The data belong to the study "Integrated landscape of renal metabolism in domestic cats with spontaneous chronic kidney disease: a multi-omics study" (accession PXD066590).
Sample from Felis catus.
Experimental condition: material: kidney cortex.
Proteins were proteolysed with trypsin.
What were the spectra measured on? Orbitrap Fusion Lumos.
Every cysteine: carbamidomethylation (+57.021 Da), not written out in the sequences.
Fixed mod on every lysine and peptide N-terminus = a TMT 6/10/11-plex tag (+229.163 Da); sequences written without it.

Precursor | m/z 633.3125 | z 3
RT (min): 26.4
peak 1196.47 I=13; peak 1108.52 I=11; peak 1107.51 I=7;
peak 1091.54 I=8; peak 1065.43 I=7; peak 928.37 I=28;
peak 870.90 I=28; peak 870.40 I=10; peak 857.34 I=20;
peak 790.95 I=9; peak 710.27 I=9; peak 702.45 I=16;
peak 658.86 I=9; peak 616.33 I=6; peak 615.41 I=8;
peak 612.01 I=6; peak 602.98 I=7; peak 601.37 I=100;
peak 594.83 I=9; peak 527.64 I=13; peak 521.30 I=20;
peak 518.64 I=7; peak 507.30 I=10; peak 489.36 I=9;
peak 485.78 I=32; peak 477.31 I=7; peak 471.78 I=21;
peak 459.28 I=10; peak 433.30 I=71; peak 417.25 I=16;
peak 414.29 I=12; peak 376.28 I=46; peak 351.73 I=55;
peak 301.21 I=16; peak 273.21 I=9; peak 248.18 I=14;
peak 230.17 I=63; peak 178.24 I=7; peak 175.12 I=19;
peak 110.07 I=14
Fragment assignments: 110.07 [immonium H]; 175.12 [y1]; 230.17 [cleaved tag]; 351.73 [b2^2+]; 417.25 [b3^2+]; 485.78 [b4^2+]; 521.30 [b5^2+]; 594.83 [b6^2+]; 658.86 [b7^2+]; 702.45 [b2]; 710.27 [y5]; 857.34 [y6]; 928.37 [y7]; 1065.43 [y8]; 1196.47 [y9]
Proposed sequence: KDMHAFQCSCR (prob. 99%)
PTMs: only the fixed ones
Formula: C73[13C]8H130N22[15N]2O22S3
Theoretical neutral mass: 1896.9163 Da
Precursor error: -0.3 ppm
Bond coverage: 7 of 10
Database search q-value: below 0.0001
Observed mass: 1896.916 Da
Order taken from the database: K1-D2, C8-C10